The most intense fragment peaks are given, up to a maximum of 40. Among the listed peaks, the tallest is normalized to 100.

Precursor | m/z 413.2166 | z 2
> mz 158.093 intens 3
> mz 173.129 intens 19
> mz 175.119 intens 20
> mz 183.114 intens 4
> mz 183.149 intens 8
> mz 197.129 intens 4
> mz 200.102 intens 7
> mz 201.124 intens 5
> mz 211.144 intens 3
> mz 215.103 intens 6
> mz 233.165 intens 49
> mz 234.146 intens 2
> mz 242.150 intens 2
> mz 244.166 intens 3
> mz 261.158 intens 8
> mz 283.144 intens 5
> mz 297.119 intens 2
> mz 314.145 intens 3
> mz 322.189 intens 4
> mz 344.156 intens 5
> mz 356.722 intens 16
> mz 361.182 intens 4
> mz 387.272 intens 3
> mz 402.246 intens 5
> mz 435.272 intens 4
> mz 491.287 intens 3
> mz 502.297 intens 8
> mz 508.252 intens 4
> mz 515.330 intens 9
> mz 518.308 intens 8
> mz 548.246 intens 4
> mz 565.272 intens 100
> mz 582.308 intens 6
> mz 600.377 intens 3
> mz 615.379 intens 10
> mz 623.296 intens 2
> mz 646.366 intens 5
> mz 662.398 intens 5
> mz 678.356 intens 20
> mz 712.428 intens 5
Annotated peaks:
565.272,y5
233.165,a2
175.119,y1
678.356,y6
261.158,b2
548.246,y5-NH3
158.093,y1-NH3
Assignment: FLFAGDR, leaning
Precursor neutral mass: 824.419 Da

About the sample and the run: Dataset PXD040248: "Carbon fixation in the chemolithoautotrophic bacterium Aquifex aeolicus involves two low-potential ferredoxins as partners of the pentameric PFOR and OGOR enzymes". Species of origin: Aquifex aeolicus. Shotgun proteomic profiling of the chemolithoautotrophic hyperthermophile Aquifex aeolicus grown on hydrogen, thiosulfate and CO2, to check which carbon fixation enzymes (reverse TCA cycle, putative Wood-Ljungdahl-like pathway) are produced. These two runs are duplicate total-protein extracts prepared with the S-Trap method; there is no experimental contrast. The digestion used trypsin. For these measurements the instrument was Q Exactive and fragmentation was done by HCD.